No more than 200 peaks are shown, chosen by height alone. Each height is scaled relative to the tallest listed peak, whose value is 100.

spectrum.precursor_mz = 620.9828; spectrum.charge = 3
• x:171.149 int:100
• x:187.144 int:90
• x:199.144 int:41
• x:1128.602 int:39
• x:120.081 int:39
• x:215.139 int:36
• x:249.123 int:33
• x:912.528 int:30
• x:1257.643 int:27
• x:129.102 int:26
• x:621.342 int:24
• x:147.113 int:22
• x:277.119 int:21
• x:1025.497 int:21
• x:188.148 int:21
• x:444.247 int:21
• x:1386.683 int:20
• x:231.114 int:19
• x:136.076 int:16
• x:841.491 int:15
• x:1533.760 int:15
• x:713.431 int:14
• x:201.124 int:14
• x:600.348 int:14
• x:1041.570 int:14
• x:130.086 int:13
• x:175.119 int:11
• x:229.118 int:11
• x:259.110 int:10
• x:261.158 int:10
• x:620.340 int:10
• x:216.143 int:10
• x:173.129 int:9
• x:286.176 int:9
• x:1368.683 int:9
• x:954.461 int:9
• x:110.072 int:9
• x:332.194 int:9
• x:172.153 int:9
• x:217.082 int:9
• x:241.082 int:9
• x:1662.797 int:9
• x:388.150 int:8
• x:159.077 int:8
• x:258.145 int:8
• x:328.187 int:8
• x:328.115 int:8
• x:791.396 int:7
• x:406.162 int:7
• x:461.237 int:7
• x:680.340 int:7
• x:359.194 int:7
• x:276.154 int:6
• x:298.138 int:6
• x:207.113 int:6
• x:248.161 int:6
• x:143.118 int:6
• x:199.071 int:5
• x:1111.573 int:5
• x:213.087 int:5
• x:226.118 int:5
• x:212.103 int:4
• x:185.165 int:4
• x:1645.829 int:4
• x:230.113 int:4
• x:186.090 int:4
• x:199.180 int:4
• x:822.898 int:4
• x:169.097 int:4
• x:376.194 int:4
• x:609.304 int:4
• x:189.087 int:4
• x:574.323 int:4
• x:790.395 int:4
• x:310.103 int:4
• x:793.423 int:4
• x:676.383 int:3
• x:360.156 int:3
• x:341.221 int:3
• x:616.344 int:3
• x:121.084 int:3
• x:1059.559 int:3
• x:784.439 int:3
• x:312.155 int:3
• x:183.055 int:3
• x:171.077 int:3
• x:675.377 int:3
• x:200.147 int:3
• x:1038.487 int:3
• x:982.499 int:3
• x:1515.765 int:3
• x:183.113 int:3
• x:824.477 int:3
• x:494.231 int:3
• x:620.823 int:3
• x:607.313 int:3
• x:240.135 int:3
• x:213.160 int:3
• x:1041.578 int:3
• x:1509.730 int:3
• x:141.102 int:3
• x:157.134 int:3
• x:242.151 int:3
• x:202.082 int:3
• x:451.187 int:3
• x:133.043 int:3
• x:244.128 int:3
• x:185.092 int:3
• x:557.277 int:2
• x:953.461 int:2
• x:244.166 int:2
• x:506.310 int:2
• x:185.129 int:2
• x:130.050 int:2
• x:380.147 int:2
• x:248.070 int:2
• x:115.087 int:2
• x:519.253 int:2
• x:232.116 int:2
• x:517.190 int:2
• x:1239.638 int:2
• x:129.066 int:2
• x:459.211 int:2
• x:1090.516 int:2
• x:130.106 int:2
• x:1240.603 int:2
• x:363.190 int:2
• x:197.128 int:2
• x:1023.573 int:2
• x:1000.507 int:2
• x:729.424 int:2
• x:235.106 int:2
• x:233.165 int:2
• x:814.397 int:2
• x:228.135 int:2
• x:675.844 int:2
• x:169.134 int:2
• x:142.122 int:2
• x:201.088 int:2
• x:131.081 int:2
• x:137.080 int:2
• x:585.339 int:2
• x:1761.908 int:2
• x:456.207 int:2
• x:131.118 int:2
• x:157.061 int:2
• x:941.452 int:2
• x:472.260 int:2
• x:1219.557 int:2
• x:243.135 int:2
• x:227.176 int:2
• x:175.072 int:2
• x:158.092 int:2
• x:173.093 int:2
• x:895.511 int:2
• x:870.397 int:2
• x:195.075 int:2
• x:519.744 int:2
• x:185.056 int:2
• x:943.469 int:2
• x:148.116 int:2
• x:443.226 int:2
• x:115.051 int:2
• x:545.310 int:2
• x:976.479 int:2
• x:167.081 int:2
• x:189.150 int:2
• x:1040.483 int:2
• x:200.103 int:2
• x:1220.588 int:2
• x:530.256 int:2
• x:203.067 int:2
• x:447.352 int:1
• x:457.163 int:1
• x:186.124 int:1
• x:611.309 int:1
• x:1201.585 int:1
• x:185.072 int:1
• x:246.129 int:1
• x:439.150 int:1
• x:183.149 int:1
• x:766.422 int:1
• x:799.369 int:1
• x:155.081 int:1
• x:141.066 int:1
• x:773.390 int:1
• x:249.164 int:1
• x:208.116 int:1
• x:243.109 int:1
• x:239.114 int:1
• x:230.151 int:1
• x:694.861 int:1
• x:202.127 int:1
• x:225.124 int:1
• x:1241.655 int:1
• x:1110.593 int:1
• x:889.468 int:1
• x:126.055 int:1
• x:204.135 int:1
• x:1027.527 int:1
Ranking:
#1 VVEFEESEAQLRPAEK (prob. 99%)
Matched intensity: 50% | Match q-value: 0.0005 | Protein's organism: Spodoptera frugiperda | Precursor neutral mass: 1859.927 Da
Fragment ions: 171.149 is a2+, 199.144 is b2+, 1128.602 is y10+, 120.081 is imm(F), 249.123 is internal-EF-CO, 912.528 is y8+, 1257.643 is y11+, 129.102 is y1-H2O+, 147.113 is y1+, 277.119 is internal-EF, 444.247 is y4+, 1386.683 is y12+, 841.491 is y7+, 1533.760 is y13+, 713.431 is y6+, 201.124 is internal-VE-CO, 600.348 is y5+, 1041.570 is y9+, 130.086 is y1-NH3+, 229.118 is internal-VE, 259.110 is internal-EF-H2O, 1368.683 is y12-H2O+, 172.153 is a2+ iso1, 217.082 is internal-ES, 1662.797 is y14+, 388.150 is internal-EFE-H2O, 258.145 is y2-H2O+, 328.187 is b3+, 406.162 is internal-EFE, 276.154 is y2+, 298.138 is internal-PAE, 199.071 is internal-ES-H2O, 1111.573 is y10-NH3+, 822.898 is y14-H2O++, 169.097 is internal-PA, 189.087 is internal-ES-CO, 121.084 is imm(F) iso1, 200.147 is b2+ iso1, 141.102 is internal-PA-CO, 242.151 is internal-QL, 1239.638 is y11-H2O+, 130.106 is y1-H2O+ iso1, 201.088 is internal-EA, 173.093 is internal-EA-CO, 148.116 is y1+ iso1, 200.103 is internal-AQ, 202.127 is internal-VE-CO iso1, 1110.593 is y10-H2O+

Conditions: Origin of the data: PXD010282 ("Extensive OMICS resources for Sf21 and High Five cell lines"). Species listed for the study: Spodoptera frugiperda and Trichoplusia ni. Conditions of this sample: strain: Sf21; material: cells; extract: tryptic peptides, high pH reversed-phase prefractionated; method: MaxQuant Andromeda peak list, HCD FTMS. The peptides result from digestion with trypsin. Fragment peaks have been charge-reduced to 1+ wherever their charge could be determined.